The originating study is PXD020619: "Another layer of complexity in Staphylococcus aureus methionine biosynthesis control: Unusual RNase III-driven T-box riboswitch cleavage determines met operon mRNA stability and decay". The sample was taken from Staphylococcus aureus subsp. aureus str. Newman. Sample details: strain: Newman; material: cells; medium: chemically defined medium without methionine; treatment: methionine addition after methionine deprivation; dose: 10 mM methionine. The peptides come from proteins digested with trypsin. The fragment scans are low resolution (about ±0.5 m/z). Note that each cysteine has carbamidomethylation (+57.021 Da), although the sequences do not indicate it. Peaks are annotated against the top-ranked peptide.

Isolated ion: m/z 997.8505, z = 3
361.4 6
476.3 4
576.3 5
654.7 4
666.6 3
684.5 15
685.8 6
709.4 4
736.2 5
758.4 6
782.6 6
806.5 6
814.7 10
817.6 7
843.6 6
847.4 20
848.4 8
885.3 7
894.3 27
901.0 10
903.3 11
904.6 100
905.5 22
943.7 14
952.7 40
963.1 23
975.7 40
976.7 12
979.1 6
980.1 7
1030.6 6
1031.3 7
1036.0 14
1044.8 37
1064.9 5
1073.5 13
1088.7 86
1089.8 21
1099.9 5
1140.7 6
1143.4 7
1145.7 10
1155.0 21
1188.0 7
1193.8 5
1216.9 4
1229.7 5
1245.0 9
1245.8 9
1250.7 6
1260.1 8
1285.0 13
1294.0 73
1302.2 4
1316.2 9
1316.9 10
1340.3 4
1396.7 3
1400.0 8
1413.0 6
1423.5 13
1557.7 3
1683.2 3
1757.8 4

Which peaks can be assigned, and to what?
y3 361.4; y6-H2O 666.6; y6 684.5; b15 2+ 817.6; y7 847.4; y7 isotope 848.4; y17 2+ or b17 2+ 903.3; y8 904.6; y8 isotope 905.5; b18-H2O 2+ 943.7; b18 2+ 952.7; y9 975.7; y9 isotope 976.7; b20 2+ 1044.8; b21 2+ 1073.5; y10 1088.7; y10 isotope 1089.8; y22-H2O 2+ 1143.4; b22-H2O 2+ 1145.7; b22 2+ 1155.0; y24 2+ or y12 1245.0; b24-H2O 2+ 1250.7; y25-H2O 2+ 1285.0; y25 2+ 1294.0; b25 2+ 1316.2; b27 2+ 1423.5

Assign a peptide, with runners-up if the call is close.
EYIPSVEAGLKDAMENGVLAGYPLIDVK
Probability correct: 0.99

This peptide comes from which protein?
Elongation factor G (fusA, A6QEJ9), residues 536 to 563.